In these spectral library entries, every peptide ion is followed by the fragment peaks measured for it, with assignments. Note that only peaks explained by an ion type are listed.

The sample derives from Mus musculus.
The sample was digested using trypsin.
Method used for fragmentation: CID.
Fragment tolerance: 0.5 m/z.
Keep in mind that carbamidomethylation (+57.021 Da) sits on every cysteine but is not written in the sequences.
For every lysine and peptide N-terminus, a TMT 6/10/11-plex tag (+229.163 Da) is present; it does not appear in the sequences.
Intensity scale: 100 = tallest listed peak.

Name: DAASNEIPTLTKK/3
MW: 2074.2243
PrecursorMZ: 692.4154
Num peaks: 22
345.2 7 b(1)
376.3 9 y(1)
416.2 4 b(2)
487.2 13 b(3)
488.2 2 b(3) isotope
573.6 100 y(6)++
630.0 14 y(7)++
671.6 33 b(11)++
686.7 60 precursor-H2O+++
688.3 3 b(5)
733.5 6 y(2)
751.6 8 y(9)++
795.2 10 y(10)++
817.3 47 b(6)
818.3 12 b(6) isotope
830.7 11 y(11)++
834.5 12 y(3)
835.5 3 y(3) isotope
850.9 13 b(12)++
866.1 14 y(12)++
930.5 35 b(7)
931.6 12 b(7) isotope
Confidence: 0.99